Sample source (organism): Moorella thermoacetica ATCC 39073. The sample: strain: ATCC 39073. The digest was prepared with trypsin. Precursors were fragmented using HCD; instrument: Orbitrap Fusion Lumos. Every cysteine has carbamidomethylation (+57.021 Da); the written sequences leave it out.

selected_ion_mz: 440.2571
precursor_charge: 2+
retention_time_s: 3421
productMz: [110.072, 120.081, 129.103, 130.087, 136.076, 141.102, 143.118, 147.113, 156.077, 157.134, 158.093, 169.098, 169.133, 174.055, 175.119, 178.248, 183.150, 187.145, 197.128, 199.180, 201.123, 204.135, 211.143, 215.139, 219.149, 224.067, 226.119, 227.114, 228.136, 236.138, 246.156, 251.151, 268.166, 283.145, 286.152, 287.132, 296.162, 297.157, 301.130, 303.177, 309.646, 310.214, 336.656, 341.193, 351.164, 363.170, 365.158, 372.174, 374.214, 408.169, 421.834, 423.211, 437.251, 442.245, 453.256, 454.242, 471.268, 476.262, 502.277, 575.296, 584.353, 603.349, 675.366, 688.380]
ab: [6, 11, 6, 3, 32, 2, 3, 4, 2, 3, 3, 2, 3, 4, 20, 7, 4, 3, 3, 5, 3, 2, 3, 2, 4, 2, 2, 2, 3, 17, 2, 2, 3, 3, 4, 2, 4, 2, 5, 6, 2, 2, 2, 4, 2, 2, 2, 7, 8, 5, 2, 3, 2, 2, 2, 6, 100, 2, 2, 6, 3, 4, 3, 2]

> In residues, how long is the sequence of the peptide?
9 residues long.

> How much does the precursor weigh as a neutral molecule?
878.500 Da, from (m/z − 1.00728) × 2.

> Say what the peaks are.
internal PA-CO 141.10; y1-NH3 158.09; internal PA 169.10; y1 175.12; internal LP-CO 183.15; internal LP 211.14; internal PAG 226.12; y5++ 236.14; y2 246.16; a3 268.17; y3-NH3 286.15; b3 296.16; internal PAGA 297.16; y3 303.18; y4 374.21; y5-NH3 454.24; y5 471.27; y6 584.35

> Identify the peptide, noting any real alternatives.
- [Gln->pyro-Glu]-QALLPAGAR | 99%

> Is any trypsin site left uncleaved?
None.